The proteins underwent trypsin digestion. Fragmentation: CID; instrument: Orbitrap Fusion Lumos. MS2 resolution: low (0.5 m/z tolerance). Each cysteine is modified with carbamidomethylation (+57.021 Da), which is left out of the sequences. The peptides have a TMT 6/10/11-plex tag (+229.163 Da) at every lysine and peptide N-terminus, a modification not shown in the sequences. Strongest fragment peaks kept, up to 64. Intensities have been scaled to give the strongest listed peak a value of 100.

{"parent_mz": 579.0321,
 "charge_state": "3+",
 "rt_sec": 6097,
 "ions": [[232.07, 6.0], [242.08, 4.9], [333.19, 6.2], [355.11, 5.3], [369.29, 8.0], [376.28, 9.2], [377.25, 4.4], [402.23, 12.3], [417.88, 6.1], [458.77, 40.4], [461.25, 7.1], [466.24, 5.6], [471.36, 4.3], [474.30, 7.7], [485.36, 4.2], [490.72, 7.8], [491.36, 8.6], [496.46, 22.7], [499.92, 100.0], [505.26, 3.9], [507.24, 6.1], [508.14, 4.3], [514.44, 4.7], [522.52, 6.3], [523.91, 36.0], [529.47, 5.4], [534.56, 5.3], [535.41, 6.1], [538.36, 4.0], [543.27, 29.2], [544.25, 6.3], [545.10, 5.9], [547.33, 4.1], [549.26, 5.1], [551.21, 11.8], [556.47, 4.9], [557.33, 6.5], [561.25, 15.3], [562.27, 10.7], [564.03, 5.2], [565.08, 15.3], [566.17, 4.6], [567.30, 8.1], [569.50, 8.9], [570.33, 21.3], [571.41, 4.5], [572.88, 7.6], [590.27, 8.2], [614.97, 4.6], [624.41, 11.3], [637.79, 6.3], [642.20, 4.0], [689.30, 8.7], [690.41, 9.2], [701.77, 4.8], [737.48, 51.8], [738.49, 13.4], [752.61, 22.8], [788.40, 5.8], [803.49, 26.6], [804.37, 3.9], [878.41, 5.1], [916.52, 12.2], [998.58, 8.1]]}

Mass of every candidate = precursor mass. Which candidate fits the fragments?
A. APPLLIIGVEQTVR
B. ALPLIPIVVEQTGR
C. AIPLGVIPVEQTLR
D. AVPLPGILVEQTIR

ALPLIPIVVEQTGR, choice B. The b and y ion matches total 3 for A, 11 for B, 2 for C and 1 for D.

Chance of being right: 0.99
Peak identities:
232.07: y2
333.19: y3
461.25: y4
474.30: b7++
499.92: y9++
523.91: b8++
556.47: y10++
590.27: y5
624.41: b4
689.30: y6
737.48: b5
738.49: b5 isotope
752.61: b12++
788.40: y7
998.58: y9